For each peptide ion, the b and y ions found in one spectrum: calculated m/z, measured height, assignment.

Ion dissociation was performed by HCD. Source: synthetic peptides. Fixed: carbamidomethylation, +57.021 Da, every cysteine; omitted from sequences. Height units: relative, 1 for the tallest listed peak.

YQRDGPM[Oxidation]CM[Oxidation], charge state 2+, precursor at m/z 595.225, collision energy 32
166.053/0.63 y1
292.129/0.17 b2
326.084/1.00 y2
359.169/0.03 b6++
432.687/0.10 b7++
448.230/0.24 b3
473.119/0.08 y3
512.702/0.04 b8++
570.172/0.17 y4
620.279/0.39 b5
627.194/0.08 y5
717.331/0.12 b6
742.220/0.03 y6
864.367/0.80 b7
898.322/0.38 y7
1024.397/0.14 b8
1026.380/0.08 y8

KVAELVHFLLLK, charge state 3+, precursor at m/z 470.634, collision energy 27
147.113/0.37 y1
228.171/0.04 b2
260.197/0.16 y2
373.281/0.07 y3
385.750/0.41 y6++
389.235/0.20 b7++
428.250/0.04 b4
435.284/0.06 y7++
462.769/0.26 b8++
486.365/0.13 y4
491.826/0.14 y8++
519.311/0.41 b9++
541.334/0.15 b5
556.347/0.11 y9++
575.853/0.30 b10++
591.866/1.00 y10++
632.395/0.06 b11++
633.433/0.36 y5
640.403/0.16 b6
641.400/0.80 y11++
770.492/0.34 y6
777.462/0.04 b7
869.561/0.12 y7
924.530/0.04 b8
982.645/0.06 y8
1037.614/0.03 b9
1111.687/0.04 y9
1150.698/0.02 b10
1182.724/0.01 y10

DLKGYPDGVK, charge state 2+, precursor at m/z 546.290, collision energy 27
147.113/0.15 y1
229.118/0.08 b2
246.181/0.02 y2
303.203/0.29 y3
357.213/0.03 b3
414.235/0.06 b4
432.235/0.88 y8++
488.777/0.68 y9++
515.282/0.24 y5
577.298/0.11 b5
674.351/0.02 b6
678.346/0.10 y6
735.367/1.00 y7
789.378/0.14 b7
846.399/0.06 b8
863.462/0.25 y8
945.468/0.06 b9